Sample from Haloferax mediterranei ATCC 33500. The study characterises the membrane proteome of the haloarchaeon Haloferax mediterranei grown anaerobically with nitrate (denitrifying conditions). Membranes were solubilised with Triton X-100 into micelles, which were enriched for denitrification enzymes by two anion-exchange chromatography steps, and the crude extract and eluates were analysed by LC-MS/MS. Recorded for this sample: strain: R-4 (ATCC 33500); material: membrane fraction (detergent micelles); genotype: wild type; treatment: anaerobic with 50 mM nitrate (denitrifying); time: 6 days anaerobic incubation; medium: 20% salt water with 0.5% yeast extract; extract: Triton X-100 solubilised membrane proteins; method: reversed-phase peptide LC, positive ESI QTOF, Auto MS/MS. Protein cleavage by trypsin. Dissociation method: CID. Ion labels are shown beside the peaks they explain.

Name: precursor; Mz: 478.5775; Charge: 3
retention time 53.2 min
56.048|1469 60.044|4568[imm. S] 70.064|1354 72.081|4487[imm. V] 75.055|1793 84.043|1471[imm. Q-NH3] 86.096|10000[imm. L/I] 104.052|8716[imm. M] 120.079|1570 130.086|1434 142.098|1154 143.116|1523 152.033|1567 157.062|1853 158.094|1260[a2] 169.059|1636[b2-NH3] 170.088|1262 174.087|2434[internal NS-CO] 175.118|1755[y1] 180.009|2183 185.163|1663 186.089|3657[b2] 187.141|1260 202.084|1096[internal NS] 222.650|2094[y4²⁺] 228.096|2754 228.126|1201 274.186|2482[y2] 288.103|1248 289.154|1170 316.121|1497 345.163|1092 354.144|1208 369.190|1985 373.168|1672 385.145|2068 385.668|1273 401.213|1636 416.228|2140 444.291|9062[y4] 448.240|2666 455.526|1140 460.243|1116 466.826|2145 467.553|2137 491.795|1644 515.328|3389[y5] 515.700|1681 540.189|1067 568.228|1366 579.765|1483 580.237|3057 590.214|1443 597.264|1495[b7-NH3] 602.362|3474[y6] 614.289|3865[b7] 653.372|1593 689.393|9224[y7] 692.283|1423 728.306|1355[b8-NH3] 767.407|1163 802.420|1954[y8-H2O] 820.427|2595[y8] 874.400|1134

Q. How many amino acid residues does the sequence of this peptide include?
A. The peptide has 15 residues.

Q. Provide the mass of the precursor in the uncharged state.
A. 1432.711 Da, the result of (m/z minus 1.00728) times 3.

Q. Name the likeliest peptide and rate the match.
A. GQNSGGLMSSAGLVR (confident)

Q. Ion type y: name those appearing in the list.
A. y1, y2, y4, y5, y6, y7 and y8.

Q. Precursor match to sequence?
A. Using the theoretical m/z of 478.5770, one obtains an error of +1.0 ppm.

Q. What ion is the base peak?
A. m/z 86.096 is labelled imm. L/I, which refers to the immonium ion of leucine or isoleucine.

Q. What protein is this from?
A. Preprotein translocase subunit SecG (secG, I3R1M8), residues 4 to 18.